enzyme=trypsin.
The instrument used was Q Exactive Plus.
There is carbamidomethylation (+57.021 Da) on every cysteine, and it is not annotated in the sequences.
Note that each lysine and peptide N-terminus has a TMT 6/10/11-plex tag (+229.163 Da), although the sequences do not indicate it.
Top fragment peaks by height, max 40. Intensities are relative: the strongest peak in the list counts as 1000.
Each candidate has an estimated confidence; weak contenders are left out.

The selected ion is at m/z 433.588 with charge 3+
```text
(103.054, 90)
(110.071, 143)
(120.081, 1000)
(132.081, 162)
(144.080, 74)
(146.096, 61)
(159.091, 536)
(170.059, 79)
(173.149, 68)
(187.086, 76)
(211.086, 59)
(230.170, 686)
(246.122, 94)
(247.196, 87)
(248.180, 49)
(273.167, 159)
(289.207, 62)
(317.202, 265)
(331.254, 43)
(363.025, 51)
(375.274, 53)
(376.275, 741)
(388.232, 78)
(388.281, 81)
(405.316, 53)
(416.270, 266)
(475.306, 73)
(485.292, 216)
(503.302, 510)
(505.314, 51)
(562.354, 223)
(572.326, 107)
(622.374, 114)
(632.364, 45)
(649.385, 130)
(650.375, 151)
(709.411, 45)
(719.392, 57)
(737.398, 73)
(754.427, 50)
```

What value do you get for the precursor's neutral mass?
1297.742 Da, i.e. (m/z − 1.00728) × 3.

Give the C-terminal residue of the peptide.
Lysine, symbol K.

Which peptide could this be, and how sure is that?
- SVSFSWK [firm]

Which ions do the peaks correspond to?
376.275 y1+, 562.354 y2+, 649.385 y3+, 317.202 b1+, 416.270 b2+, 503.302 b3+, 650.375 b4+, 737.398 b5+, 273.167 y2-NH3++, 485.292 b3-H2O+, 632.364 b4-H2O+, 719.392 b5-H2O+, 289.207 a1+, 475.306 a3+, 622.374 a4+, 709.411 a5+, 120.081 immonium F, 159.091 immonium W, 230.170 intact tag

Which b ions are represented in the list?
b1, b2, b3, b4 and b5.

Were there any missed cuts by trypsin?
Missed sites: 0.

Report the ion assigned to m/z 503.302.
The signal at m/z 503.302 is annotated b3+: the first 3 residues (SVS), charge 1+.